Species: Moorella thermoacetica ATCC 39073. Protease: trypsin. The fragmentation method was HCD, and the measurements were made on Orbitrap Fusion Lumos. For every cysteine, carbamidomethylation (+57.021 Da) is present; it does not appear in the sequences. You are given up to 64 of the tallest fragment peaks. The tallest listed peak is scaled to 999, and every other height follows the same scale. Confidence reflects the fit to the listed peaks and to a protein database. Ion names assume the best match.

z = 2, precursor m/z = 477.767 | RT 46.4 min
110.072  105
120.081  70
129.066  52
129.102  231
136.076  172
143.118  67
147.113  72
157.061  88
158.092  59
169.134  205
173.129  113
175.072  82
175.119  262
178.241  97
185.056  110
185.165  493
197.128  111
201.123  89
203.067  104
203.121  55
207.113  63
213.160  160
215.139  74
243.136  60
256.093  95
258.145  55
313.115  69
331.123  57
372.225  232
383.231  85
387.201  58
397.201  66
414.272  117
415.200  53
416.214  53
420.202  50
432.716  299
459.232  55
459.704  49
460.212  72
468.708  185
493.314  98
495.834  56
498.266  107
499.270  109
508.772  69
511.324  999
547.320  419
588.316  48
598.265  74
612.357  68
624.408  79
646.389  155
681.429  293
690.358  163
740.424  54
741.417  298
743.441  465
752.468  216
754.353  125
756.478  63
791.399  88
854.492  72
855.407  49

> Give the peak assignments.
* 147.113 = y(1) +K
* 414.272 = y(4) +PGL
* 511.324 = y(5) +P
* 624.408 = y(6) +L
* 681.429 = y(7) +G
* 752.468 = y(8) +A
* 203.067 = b(2) +N(deam)S
* 331.123 = b(4) +AG
* 129.102 = y(1)-H2O
* 185.056 = b(2)-H2O
* 256.093 = b(3)-H2O
* 313.115 = b(4)-H2O
* 791.399 = b(9)-NH3
* 175.072 = a(2)

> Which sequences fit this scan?
N(deam)SAGLPPGLK (98%)

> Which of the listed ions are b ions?
b2 and b4.